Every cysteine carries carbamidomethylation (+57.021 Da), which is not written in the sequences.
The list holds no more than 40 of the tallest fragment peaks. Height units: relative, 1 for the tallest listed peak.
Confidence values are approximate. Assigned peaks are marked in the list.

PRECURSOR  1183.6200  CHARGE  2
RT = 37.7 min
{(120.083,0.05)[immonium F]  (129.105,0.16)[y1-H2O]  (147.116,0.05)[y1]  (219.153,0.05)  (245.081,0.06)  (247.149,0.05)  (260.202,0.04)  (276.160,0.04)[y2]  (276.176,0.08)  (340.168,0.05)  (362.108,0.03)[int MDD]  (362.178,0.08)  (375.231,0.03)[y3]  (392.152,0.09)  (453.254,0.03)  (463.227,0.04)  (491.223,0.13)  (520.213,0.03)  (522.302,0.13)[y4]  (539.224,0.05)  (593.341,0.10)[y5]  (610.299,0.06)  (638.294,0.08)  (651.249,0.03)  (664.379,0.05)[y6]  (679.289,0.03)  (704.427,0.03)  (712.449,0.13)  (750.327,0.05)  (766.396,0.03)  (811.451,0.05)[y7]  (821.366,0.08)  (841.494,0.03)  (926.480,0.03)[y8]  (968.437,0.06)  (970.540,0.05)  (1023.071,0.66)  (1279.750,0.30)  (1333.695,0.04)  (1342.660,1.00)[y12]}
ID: PKATKEQLKAVMDDFAAFVEK
Conf.: 90%
Alternative assignments: none
Mods: none
Theoretical neutral mass: 2365.2352 Da
Cleavages seen: 9 of 20
From protein: Albumin (ALB, P02768)
Measured neutral mass: 2365.225 Da
Order not shown by the fragments: P1-K9, A10-D13

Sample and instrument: Species: Homo sapiens. Protease for the digest: trypsin. Dissociation method: HCD.